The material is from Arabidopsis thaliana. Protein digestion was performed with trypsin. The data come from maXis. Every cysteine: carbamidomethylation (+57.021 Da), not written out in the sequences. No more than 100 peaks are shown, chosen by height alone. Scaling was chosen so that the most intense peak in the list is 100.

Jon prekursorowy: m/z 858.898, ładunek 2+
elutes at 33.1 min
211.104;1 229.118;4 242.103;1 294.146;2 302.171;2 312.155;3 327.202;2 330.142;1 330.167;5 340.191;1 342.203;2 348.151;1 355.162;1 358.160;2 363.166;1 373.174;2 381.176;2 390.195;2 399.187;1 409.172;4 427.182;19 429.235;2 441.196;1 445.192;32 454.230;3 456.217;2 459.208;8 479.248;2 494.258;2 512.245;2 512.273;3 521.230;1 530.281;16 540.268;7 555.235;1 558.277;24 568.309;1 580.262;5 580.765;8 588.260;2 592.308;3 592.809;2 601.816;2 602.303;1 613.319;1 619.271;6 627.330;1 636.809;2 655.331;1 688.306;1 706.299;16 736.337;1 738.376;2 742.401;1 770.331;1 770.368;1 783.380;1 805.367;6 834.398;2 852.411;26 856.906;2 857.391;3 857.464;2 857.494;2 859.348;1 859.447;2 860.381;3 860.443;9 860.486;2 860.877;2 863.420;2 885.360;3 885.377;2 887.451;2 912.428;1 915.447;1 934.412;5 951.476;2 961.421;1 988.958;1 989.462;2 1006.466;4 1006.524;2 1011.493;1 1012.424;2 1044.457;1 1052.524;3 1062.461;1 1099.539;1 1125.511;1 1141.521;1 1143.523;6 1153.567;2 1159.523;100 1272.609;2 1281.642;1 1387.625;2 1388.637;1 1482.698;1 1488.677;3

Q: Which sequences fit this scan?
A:
1) EVTDIPQEVSGGDDGAK: 99%

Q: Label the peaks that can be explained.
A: 1159.52 y12, 445.19 b4, 558.28 b5, 427.18 b4-H2O, 706.30 y8, 530.28 a5, 540.27 b5-H2O, 805.37 y9, 619.27 y7, 580.26 y12 2+, 934.41 y10, 330.17 b3, 229.12 b2, 454.23 internal-DIPQ, 312.16 b3-H2O, 1488.68 y15, 1272.61 y13, 390.20 y4, 429.24 internal-VTDI, 373.17 y4-NH3, 302.17 a3, 1387.63 y14, 636.81 y13 2+, 783.38 b7, 1011.49 b9, 655.33 b6, 1062.46 y11, 355.16 internal-PQE, 211.10 b2-H2O, 1388.64 y14 M+1, 627.33 a6, 1141.52 y12-H2O, 912.43 b8, 736.34 y15-NH3 2+, 1044.46 y11-H2O

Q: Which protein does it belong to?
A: (thale cress) hypothetical protein (At1g27090, A0A178W3A8), residues 102 to 118; the same sequence is also encoded elsewhere (other genes: 1).

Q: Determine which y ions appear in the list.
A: y4, y7, y8, y9, y10, y11, y12, y13, y14 and y15.

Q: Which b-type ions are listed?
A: b2, b3, b4, b5, b6, b7, b8 and b9.